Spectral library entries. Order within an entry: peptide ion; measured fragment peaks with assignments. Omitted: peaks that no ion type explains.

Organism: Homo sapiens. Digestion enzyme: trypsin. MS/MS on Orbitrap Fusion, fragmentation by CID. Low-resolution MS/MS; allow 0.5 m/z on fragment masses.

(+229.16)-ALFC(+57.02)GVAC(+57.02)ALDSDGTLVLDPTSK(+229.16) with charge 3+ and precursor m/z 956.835
1047.5,100 <b18^2>
776.5,83 <y5>
932.0,52 <b16-H2O^2>
661.4,48 <y4>
889.5,45 <y6>
990.4,37 <b17^2>
777.7,26 <y5 13C>
988.6,25 <y7>
1292.7,18 <b10>
941.4,14 <b16^2>
1038.4,13 <b18-H2O^2 or b18-NH3^2>
890.5,12 <y6 13C>
1293.7,11 <b10 13C>
662.5,11 <y4 13C>
989.5,9 <y7 13C>
1104.9,8 <b19^2>
875.4,8 <b15-H2O^2>
981.5,8 <b17-H2O^2>
1179.6,8 <b9>
1108.6,7 <b8>
948.5,6 <b7>
1407.7,6 <b11>
1095.7,6 <b19-H2O^2>
1101.7,6 <y8>
1109.7,4 <b8 13C>
1102.5,4 <y8 13C>
561.4,3 <b3>
1609.7,3 <b13>
805.5,3 <b13^2>
1408.7,3 <b11 13C>
949.6,2 <b7 13C>
376.3,2 <y1>
414.4,2 <b2>
987.6,2 <y17-H2O^2>
1180.6,2 <b9 13C>
Assignment confidence: 99%